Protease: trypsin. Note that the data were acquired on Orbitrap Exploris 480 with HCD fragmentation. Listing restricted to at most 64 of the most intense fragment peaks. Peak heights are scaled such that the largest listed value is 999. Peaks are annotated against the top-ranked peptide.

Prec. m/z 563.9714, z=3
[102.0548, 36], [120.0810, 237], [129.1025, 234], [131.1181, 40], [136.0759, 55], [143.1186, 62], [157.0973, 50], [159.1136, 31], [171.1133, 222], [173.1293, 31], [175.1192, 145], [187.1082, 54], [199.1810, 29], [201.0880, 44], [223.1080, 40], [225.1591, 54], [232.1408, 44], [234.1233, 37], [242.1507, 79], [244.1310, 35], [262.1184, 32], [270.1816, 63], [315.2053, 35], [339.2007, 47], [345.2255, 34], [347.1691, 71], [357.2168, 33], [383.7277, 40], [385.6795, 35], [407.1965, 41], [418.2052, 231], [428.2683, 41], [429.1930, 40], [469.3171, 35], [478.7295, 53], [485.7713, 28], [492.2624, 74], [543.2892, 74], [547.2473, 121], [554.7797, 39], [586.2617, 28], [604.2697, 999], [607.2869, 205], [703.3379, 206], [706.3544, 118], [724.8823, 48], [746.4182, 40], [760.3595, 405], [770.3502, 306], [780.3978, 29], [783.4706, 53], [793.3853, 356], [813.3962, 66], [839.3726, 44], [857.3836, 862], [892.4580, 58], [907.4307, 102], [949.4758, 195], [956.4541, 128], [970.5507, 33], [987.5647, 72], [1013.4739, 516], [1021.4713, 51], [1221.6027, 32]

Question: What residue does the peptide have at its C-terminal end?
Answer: Arginine (R)

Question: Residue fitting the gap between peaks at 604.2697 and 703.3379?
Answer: Gap 99.0682: valine (V), residue mass 99.0684.

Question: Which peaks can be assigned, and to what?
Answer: 102.0548 is immonium E, 120.0810 is immonium F, 175.1192 is y1, 242.1507 is b2, 347.1691 is y3, 383.7277 is b7-17^2+, 418.2052 is y4, 469.3171 is b4, 485.7713 is b9-17^2+, 547.2473 is y5, 586.2617 is y6-18, 604.2697 is y6, 703.3379 is y7, 724.8823 is y14^2+, 760.3595 is y8, 780.3978 is y15-17^2+, 783.4706 is b7, 907.4307 is y9, 987.5647 is b9, 1021.4713 is y10

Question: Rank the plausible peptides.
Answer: IQKVTVNFGVGEAGDR, high, 99%
Another precursor seems to contribute: IGVSYDM(ox)LGR, charge 2, m/z 563.78; its peaks: 171.1133 is b2, 232.1408 is y2, 270.1816 is b3, 345.2255 is y3, 357.2168 is b4, 492.2624 is y4, 607.2869 is y5, 770.3502 is y6, 857.3836 is y7, 956.4541 is y8, 1013.4739 is y9